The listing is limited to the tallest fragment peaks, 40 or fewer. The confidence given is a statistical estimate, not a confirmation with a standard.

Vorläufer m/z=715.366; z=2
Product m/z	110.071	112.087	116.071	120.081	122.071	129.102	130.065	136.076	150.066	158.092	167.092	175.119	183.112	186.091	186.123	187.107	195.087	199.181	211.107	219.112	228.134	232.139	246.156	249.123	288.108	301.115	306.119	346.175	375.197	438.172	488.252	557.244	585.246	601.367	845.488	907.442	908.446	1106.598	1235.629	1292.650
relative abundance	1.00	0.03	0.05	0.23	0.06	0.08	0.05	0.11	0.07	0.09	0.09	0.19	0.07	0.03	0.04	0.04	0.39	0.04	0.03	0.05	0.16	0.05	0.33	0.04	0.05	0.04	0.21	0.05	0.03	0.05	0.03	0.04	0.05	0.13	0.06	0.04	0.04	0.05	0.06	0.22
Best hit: HGENFMILLEAR (prob. 99%)
Elemental formula: C63H100N18O18S
Calculated monoisotopic mass: 1428.7184 Da
Share of listed intensity explained: 74%
Backbone bonds with an ion: 9 of 11
Protein match: Small ribosomal subunit protein uS4 (rpsD, A0A0B6A8F5)
Position in protein: 82-93
Precursor neutral mass: 1428.717 Da
Peak labels:
- immonium H, 110.07
- immonium R-NH3, 112.09
- immonium F, 120.08
- y1-NH3, 158.09
- a2, 167.09
- y1, 175.12
- b2, 195.09
- y2, 246.16
- int GEN, 301.12
- b3-H2O, 306.12
- y3, 375.20
- b4, 438.17
- a5, 557.24
- b5, 585.25
- y5, 601.37
- y7, 845.49
- y9, 1106.60
- y10, 1235.63
- y11, 1292.65

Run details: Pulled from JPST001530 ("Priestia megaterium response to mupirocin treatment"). Sample from Priestia megaterium NBRC 15308 = ATCC 14581. Experimental condition: strain: NBRC 15308 (ATCC 14581). The peptides come from proteins digested with trypsin. Instrument used: Q Exactive.